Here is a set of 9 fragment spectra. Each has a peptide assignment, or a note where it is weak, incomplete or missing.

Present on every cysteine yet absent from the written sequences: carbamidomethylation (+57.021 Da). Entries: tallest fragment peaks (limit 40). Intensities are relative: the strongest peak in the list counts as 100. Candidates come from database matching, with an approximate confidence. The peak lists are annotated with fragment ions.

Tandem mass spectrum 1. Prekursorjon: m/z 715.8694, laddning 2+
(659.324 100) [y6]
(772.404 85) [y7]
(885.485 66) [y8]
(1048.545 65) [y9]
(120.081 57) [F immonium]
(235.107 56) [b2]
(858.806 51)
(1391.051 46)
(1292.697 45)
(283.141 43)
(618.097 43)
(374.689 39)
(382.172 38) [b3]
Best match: YAFYILSGPWGR as its M+1 isotope (strong, 90%)
Monoisotopic mass: 1428.7190 Da
Matched intensity: 64%
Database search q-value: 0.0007
Neutral mass: 1429.724 Da (M+1 peak)

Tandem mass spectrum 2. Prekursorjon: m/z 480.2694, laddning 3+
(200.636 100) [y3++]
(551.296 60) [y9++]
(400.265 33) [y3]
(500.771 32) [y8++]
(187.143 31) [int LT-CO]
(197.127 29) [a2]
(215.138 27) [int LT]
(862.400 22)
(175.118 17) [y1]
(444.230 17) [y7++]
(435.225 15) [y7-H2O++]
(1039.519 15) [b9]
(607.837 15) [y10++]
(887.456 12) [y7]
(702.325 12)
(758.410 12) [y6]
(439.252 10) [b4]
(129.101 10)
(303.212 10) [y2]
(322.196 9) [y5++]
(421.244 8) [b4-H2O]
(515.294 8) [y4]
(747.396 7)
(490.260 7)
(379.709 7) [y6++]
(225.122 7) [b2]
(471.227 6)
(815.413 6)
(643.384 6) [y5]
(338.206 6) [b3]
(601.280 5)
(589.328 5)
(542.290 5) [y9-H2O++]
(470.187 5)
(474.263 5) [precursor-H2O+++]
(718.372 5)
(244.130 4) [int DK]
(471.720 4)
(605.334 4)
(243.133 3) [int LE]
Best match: (pyro)-ELLTLEDKDPKR (moderate, 75%); alternatively another sequence or form (very weak, 25%)
Neutral mass: 1437.786 Da

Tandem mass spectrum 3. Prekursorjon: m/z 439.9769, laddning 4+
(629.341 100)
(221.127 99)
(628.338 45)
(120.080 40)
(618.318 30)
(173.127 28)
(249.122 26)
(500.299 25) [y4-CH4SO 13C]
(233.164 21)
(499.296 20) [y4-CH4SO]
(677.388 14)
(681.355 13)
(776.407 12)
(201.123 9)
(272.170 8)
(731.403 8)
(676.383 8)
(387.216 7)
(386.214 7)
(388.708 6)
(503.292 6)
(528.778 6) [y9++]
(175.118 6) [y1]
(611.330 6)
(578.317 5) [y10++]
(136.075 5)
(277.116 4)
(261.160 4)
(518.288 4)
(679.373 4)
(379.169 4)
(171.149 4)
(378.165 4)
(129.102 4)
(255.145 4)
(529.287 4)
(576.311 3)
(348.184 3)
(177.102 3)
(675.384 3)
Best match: ETNQQVAALTHQM(ox)IR as its M+1 isotope (very weak, 35%); alternatively another sequence or form (moderate, 65%)
Neutral mass: 1755.878 Da (M+1 peak)

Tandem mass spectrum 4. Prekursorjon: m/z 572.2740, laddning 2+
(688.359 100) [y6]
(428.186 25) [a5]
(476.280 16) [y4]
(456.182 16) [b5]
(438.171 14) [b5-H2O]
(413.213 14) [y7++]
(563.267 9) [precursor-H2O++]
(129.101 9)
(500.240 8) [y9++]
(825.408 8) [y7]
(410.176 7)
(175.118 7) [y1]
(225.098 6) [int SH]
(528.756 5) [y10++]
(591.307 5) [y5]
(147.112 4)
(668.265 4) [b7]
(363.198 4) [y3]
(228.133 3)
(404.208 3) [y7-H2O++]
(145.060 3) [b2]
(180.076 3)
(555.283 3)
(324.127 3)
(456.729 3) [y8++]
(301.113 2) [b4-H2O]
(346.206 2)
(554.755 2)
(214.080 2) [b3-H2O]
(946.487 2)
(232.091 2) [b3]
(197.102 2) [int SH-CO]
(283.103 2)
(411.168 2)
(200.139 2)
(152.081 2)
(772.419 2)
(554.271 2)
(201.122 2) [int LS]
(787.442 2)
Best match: SGSSHPDLSTR (very strong, 99%)
Monoisotopic mass: 1142.5316 Da
Matched intensity: 83%
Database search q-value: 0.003
Neutral mass: 1142.533 Da

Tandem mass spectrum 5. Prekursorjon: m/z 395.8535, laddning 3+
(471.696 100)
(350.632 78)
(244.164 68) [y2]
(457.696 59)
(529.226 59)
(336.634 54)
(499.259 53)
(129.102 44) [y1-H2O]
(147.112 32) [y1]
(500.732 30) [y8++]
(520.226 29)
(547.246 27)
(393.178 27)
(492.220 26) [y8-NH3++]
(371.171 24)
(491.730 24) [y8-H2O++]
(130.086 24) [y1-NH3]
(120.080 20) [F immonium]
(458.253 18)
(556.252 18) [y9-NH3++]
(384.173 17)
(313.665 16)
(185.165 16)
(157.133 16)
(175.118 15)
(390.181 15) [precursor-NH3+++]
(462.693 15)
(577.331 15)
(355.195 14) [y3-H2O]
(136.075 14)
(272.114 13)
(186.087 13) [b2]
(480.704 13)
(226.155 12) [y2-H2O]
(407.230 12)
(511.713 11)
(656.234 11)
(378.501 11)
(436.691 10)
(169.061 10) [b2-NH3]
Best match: GQVTFELEPK with a calcium ion in place of two protons (+37.947 Da); the site is not settled (weak, 40%); alternatively another sequence or form (weak, 60%)
Neutral mass: 1184.539 Da

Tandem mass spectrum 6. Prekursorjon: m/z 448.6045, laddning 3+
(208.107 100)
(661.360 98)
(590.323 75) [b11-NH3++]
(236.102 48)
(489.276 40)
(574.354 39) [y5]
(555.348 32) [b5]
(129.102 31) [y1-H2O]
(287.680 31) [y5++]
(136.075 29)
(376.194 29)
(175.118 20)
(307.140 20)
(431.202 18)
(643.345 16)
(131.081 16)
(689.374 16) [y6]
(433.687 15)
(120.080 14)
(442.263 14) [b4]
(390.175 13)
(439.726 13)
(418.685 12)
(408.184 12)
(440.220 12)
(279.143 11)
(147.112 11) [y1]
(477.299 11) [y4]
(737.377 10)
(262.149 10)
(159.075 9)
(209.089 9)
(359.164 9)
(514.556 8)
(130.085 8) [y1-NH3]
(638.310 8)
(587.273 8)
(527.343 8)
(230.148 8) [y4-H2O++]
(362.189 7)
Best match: KALEIVDPTTKK as its M+1 isotope (very strong, 99%)
Monoisotopic mass: 1341.7868 Da
Matched intensity: 31%
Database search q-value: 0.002
Neutral mass: 1342.792 Da (M+1 peak)

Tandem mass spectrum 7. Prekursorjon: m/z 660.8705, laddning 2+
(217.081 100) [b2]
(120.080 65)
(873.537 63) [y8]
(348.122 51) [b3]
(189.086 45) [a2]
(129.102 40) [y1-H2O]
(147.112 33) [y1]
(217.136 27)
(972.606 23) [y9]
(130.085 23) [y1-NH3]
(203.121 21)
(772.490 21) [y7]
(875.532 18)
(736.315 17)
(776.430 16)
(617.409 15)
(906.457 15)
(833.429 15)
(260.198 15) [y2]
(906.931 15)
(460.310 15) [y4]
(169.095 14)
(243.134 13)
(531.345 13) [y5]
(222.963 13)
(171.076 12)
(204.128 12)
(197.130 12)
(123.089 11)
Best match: SEMVTQLASILK as its M+1 isotope (very strong, 99%)
Monoisotopic mass: 1318.7166 Da
Matched intensity: 59%
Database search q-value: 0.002
Neutral mass: 1319.726 Da (M+1 peak)

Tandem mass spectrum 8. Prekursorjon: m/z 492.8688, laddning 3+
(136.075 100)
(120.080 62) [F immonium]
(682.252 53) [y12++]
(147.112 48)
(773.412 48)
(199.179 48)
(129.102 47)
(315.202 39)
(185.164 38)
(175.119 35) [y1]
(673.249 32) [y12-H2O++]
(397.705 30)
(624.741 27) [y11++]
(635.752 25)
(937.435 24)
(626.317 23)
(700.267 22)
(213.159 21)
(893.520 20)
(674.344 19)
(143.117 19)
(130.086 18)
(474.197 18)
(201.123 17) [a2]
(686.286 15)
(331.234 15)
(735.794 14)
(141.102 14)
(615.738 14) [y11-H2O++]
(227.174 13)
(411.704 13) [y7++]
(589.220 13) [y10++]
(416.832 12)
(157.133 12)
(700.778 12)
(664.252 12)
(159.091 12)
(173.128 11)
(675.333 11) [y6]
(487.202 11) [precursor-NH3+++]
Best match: IDADDSFSNEVAR with a calcium ion in place of two protons (+37.947 Da) (unlocalised) (strong, 90%)
Neutral mass: 1475.585 Da

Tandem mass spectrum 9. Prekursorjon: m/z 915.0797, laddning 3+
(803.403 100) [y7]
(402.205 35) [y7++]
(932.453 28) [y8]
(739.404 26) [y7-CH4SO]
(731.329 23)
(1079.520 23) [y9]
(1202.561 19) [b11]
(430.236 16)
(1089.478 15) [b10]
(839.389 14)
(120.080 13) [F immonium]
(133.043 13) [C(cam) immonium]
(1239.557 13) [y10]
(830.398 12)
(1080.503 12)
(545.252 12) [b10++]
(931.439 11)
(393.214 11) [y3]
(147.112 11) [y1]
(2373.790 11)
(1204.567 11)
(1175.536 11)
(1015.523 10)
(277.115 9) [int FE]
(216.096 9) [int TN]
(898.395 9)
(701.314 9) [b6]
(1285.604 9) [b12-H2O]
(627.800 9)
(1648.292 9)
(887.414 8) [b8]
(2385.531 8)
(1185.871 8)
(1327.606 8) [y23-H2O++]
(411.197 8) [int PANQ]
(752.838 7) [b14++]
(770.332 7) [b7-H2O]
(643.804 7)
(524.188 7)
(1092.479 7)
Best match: AYH(ox)EALSVSDITNSCFEPANQM(ox)VK (very weak, 35%); alternatively another sequence or form (moderate, 65%)
Neutral mass: 2742.217 Da

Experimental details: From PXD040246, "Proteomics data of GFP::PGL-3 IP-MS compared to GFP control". This sample is of Caenorhabditis elegans origin. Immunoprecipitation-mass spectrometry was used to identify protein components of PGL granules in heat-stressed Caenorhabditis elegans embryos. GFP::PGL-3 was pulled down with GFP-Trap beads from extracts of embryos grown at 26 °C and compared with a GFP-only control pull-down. Embryo extracts incubated with GFP-Trap beads, washed, boiled in SDS buffer, SDS-PAGE and in-gel digestion; nanoLC (C18, 73-min gradient) on Orbitrap Exploris 480 with FAIMS Pro (CV -45/-65), DDA, label-free quantification. Sample details: material: embryos; treatment: heat stress (26 °C); extract: GFP-Trap immunoprecipitation. Protein cleavage by trypsin. Spectra were acquired by HCD fragmentation; the instrument was Orbitrap Exploris 480.